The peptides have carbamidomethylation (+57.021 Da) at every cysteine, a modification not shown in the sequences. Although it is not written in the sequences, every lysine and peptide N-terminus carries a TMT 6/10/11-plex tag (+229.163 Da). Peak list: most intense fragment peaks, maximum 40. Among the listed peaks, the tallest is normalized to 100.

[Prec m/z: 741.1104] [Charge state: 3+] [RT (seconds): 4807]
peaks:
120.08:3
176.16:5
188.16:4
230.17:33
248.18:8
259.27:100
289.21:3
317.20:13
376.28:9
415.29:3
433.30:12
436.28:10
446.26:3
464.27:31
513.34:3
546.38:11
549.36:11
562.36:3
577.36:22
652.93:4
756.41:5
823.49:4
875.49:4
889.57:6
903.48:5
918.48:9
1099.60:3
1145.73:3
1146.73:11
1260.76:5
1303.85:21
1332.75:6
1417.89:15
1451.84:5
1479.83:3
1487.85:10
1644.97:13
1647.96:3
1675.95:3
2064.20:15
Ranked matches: {"SFIPEN[Deamidated]GKFPVIGK": "98%"}
PTMs: deamidation on N6
Molecular formula: C97[13C]12H172N19[15N]3O26
Precursor mass error: -1.5 ppm
Cleavages seen: 9 of 13
From protein: Putative RNA methyltransferase YpsC (ypsC, P50840)
Protein positions: 84-97
Neutral mass: 2220.309 Da
Order not fixed by the main ion series: P4-N6, G7-K8, P10-V11
Peaks accounted for: {"whole tag": 230.17, "b2": 464.27, "b3": 577.36, "y8": 1303.85, "y11": 1644.97, "b1": 317.20, "y2": 433.30, "y3": 546.38, "a3": 549.36, "a2": 436.28, "y1": 376.28, "b6": 918.48, "b8": 1332.75, "y6": 889.57, "a9": 1451.84, "int PEN[Deamidated]GK": 756.41, "int PEN[Deamidated]GKF": 903.48, "b9": 1479.83, "b11": 1675.95, "a1": 289.21, "y2-H2O": 415.29, "a11": 1647.96, "imm(F)": 120.08, "b2-H2O": 446.26, "int GKF": 562.36}

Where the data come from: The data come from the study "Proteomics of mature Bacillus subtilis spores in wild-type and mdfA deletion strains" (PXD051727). Source organism: Bacillus subtilis PY79. Experimental condition: strain: PY79; material: mature spores; extract: high pH reversed-phase peptide fraction; fraction: 7. The digesting enzyme was trypsin. The experiment used Orbitrap Fusion as its mass spectrometer.